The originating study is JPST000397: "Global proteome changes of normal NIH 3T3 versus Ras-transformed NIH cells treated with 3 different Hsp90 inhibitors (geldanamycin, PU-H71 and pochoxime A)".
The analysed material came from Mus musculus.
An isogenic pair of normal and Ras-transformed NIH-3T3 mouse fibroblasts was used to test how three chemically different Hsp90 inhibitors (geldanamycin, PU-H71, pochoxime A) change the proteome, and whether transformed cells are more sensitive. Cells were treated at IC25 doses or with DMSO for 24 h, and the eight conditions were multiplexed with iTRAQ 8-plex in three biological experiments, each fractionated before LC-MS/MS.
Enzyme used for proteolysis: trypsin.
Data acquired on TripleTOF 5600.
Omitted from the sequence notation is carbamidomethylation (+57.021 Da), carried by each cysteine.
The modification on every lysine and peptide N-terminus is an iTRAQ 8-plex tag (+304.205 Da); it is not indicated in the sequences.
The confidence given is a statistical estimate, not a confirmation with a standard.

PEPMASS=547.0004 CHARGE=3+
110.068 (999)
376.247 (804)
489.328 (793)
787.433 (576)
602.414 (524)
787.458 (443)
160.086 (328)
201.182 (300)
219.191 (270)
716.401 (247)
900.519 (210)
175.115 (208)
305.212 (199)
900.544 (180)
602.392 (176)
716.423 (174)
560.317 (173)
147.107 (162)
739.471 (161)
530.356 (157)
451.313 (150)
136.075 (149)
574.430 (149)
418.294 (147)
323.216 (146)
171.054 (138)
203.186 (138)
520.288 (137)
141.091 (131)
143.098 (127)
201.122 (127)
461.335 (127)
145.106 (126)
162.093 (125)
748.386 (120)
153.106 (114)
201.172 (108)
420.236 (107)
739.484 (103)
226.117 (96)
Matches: {"ALIHLAGVSLGQR": "high"}
Molecular formula: C66[13C]7H127N22[15N]O19; Precursor error: -5.5 ppm; Explained intensity: 52%; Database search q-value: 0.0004; Source protein: DNA (cytosine-5)-methyltransferase 1 (Dnmt1, P13864); Observed mass: 1637.979 Da; Residues whose order the peaks leave open: G7-V8, S9-Q12
Fragment ions:
Imm-H 110.068
y1 175.115
tag ion 305.212
b1 376.247
a2 461.335
b2 489.328
y5 560.317
b3 602.414
y7 716.401
b4 739.471
y8 787.433
y9 900.519